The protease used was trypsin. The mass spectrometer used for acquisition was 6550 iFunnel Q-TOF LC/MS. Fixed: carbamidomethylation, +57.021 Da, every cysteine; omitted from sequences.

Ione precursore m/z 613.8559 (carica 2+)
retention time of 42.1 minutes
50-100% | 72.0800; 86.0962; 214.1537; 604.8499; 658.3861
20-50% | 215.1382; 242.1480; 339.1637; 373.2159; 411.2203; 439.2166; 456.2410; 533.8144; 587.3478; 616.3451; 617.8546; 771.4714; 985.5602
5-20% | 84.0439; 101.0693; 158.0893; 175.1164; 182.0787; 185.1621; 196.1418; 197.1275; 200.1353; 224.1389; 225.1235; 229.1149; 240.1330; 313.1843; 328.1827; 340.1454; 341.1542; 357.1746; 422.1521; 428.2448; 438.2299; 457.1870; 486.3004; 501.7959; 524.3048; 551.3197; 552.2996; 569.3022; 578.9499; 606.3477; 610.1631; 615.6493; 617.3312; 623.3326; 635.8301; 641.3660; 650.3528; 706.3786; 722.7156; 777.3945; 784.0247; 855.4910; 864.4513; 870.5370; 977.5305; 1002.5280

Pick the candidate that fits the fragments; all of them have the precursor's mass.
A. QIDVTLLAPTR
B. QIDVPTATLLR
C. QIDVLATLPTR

Candidate C.

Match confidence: high, 99%
Interpreted peaks: 175.1164 -> y1, 373.2159 -> y3, 486.3004 -> y4, 587.3478 -> y5, 658.3861 -> y6, 771.4714 -> y7, 870.5370 -> y8, 985.5602 -> y9, 242.1480 -> b2, 357.1746 -> b3, 456.2410 -> b4, 158.0893 -> y1-NH3, 641.3660 -> y6-NH3, 224.1389 -> b2-H2O, 225.1235 -> b2-NH3, 339.1637 -> b3-H2O, 340.1454 -> b3-NH3, 438.2299 -> b4-H2O, 439.2166 -> b4-NH3, 551.3197 -> b5-H2O, 552.2996 -> b5-NH3, 623.3326 -> b6-NH3, 101.0693 -> a1, 214.1537 -> a2, 428.2448 -> a4, 604.8499 -> precursor-H2O++, 197.1275 -> TL-H2O internal, 215.1382 -> TL internal, 229.1149 -> ID internal, 328.1827 -> IDV internal, 72.0800 -> V immonium, 84.0439 -> Q-NH3 immonium, 86.0962 -> L/I immonium